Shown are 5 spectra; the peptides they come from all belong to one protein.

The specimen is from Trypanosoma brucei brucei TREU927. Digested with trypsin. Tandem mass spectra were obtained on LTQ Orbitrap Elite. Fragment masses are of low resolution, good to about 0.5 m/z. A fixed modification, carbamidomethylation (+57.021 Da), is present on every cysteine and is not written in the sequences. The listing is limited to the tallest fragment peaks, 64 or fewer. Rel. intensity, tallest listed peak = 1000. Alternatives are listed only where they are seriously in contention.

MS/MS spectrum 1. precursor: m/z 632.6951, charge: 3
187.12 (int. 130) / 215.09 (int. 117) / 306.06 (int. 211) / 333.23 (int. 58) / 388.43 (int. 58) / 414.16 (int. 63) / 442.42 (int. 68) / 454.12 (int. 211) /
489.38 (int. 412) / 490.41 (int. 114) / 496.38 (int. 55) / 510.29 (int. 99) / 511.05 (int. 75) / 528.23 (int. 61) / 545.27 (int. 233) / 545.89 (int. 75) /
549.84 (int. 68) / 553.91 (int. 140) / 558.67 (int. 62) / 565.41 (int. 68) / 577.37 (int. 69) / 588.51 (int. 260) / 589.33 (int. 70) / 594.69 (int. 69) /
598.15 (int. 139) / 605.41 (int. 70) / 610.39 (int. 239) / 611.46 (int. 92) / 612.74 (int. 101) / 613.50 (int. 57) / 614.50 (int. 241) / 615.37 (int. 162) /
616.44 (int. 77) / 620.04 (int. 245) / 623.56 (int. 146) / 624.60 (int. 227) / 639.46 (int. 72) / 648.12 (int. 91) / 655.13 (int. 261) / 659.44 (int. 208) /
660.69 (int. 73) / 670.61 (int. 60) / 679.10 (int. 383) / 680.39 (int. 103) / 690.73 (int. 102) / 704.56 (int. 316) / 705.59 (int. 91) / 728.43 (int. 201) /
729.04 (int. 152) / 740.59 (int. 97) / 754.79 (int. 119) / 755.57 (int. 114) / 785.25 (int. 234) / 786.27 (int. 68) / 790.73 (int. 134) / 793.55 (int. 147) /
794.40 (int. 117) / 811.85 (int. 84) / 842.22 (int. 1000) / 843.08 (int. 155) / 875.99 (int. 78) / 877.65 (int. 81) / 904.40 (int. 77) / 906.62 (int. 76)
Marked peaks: b3-18 = 333.23 | y3 = 388.43 | b8^2 = 454.12 | y4 = 489.38 | y4+i = 490.41 | b10^2 = 553.91 | y5 = 588.51 | y5+i = 589.33 | b11-18^2 = 610.39 | b12^2 = 655.13 | y6 = 659.44 | b6 = 680.39 | b13^2 = 704.56 | b7 = 793.55 | b15^2 = 811.85 | y8 = 877.65 | b8 = 906.62
Leading candidate: HVNTVELLISMAVTLQK
Probability: 0.99
Lower-ranked matches: none

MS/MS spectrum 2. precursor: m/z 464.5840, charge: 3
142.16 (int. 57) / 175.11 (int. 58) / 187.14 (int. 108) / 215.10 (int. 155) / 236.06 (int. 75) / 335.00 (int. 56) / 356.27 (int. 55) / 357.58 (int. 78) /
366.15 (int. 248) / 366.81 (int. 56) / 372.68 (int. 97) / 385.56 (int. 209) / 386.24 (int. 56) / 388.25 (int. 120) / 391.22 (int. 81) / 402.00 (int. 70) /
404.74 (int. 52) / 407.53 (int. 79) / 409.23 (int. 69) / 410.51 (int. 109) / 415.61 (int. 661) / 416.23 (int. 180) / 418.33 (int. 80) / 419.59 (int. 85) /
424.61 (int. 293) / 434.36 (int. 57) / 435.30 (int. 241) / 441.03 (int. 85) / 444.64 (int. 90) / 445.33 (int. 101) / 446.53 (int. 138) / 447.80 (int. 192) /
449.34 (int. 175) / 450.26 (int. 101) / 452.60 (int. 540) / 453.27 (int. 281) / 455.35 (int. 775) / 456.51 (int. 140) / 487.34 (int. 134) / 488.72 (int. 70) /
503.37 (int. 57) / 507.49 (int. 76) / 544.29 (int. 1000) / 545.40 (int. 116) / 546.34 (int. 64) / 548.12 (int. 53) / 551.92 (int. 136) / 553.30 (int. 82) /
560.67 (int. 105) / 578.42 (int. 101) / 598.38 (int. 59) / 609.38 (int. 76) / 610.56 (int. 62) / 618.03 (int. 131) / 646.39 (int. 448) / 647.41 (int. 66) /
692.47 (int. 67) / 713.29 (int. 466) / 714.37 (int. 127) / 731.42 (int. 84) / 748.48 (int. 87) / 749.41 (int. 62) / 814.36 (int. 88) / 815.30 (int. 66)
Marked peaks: y1 = 175.11 | y7^2 or b7-18^2 = 366.15 | y3 = 388.25 | b3 = 391.22 | y8^2 = 409.23 | b8^2 = 424.61 | y9^2 = 452.60 | y4 = 487.34 | y5 = 544.29 | y5+i = 545.40
Leading candidate: RYAPSSSVGVNVR
Probability: 0.99
Lower-ranked matches: none

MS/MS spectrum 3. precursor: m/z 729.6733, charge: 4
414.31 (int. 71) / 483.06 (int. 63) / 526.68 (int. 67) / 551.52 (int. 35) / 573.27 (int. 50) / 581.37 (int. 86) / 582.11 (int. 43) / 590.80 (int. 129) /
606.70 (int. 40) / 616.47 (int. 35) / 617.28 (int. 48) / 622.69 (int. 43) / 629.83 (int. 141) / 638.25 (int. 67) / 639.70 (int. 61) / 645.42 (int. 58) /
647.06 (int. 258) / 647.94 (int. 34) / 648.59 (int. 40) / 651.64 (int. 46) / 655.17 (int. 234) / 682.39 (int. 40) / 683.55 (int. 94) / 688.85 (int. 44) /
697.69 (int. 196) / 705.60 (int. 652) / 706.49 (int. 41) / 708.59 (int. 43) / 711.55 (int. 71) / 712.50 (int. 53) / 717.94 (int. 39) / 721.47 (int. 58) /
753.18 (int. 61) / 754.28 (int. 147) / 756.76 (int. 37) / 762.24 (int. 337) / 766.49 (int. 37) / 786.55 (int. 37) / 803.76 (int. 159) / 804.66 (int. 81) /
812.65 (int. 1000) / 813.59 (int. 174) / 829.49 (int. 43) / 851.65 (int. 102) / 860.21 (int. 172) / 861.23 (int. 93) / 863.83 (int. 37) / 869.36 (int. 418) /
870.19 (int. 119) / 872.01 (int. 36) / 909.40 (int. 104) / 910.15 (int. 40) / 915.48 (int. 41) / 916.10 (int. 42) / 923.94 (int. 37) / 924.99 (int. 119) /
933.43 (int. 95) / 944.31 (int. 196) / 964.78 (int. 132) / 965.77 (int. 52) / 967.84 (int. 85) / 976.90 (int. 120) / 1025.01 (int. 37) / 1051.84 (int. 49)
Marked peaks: b4 = 414.31 | b12^2 = 647.06 | y11^2 = 655.17 | b13^2 = 697.69 | y12^2 = 705.60 | b14^2 = 754.28 | y13^2 = 762.24 | y14^2 = 812.65 | b8 = 851.65 | y15-18^2 = 860.21 | y15^2 = 869.36 | b17^2 or y24-18^3 = 909.40 | b9 = 964.78 | b9+i = 965.77 | y17^2 = 976.90
Leading candidate: TALQKPVLLSQLTLTPLVDHVISLCR
Probability: 0.99
Lower-ranked matches: none

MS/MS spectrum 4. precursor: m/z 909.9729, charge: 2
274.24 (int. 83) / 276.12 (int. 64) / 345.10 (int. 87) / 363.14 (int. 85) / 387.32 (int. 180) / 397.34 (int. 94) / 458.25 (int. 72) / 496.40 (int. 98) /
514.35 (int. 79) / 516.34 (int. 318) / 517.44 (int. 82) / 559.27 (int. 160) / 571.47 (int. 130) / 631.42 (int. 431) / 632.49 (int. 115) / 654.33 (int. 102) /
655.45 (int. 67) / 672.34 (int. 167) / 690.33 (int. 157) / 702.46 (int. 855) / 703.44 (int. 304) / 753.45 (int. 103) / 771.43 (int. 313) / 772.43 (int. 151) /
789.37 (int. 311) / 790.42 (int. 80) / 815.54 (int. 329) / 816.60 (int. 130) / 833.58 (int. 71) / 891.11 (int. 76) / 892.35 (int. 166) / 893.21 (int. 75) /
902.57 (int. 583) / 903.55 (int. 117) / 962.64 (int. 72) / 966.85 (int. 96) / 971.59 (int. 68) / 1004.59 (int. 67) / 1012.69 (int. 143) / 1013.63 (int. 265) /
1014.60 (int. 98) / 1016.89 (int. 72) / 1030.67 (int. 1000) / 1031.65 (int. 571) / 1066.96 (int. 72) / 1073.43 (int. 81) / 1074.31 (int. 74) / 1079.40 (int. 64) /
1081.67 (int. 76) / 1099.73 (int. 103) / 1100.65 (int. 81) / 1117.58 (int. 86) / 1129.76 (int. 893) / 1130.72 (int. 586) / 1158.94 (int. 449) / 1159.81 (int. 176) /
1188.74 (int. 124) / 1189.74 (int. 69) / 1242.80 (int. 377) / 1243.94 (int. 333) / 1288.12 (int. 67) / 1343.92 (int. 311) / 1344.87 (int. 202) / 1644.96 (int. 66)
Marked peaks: y2 = 274.24 | b2 = 276.12 | b3-18 = 345.10 | b3 = 363.14 | y3 = 387.32 | b4-18 = 458.25 | y4 = 516.34 | y4+i = 517.44 | b5-18 = 559.27 | y5 = 631.42 | y5+i = 632.49 | b6-18 = 672.34 | b6 = 690.33 | y6 = 702.46 | y6+i = 703.44 | b7-18 = 771.43 | b7-18+i = 772.43 | b7 = 789.37 | b7+i = 790.42 | y7 = 815.54 | y7+i = 816.60 | y8 = 902.57 | y8+i = 903.55 | b9 = 1004.59 | y9-18 = 1012.69 | y9-17 = 1013.63 | y9-17+i = 1014.60 | y9 = 1030.67 | y9+i = 1031.65 | b10-18 = 1099.73 | b10 = 1117.58 | y10 = 1129.76 | y10+i = 1130.72 | b11 = 1188.74 | b11+i = 1189.74 | y11 = 1242.80 | y11+i = 1243.94 | y12 = 1343.92 | y12+i = 1344.87 | b15 = 1644.96
Leading candidate: CDSLTLVQSIADEIVR
Probability: 0.90
Lower-ranked matches: none

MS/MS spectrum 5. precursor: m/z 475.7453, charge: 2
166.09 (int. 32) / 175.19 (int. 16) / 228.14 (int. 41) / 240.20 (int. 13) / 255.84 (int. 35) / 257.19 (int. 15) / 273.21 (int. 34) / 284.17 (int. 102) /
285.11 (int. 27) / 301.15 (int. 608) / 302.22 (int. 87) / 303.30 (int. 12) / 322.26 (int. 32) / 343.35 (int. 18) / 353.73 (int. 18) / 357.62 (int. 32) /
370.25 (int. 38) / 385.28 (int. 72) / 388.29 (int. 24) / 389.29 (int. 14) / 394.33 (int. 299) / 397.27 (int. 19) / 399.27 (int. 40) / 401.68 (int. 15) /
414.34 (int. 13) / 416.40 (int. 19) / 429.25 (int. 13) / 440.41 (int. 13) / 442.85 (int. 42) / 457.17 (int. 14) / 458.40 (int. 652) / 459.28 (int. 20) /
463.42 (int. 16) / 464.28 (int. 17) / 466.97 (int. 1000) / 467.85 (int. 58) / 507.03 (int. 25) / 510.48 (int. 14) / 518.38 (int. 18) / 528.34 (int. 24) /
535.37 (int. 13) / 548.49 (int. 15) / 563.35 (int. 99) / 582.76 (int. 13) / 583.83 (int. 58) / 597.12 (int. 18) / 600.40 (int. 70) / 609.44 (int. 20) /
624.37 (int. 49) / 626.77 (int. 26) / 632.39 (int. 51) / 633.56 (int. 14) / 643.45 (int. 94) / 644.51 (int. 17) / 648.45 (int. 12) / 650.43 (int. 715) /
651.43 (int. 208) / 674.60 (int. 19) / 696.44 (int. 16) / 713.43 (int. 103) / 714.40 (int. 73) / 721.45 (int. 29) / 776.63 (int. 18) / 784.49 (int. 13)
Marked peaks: a2 = 273.21 | b2-17 = 284.17 | b2 = 301.15 | b3-18 = 370.25 | b3 = 388.29 | y6^2 = 394.33 | y3-17 = 399.27 | precursor-18^2 = 466.97 | y4 = 563.35 | y5-18 = 632.39 | y5-18+i = 633.56 | y5 = 650.43 | y5+i = 651.43
Leading candidate: YHSFLQR
Probability: 0.99
Lower-ranked matches: none

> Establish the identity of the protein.
Uncharacterized protein (Tb08.28A12.190, Q57WL3).

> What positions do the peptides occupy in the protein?
HVNTVELLISMAVTLQK (92-108), YHSFLQR (234-240), CDSLTLVQSIADEIVR (521-536), TALQKPVLLSQLTLTPLVDHVISLCR (554-579), RYAPSSSVGVNVR (603-615).

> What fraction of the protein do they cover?
Of the 905 residues in the protein, the peptides cover 79, or 9%.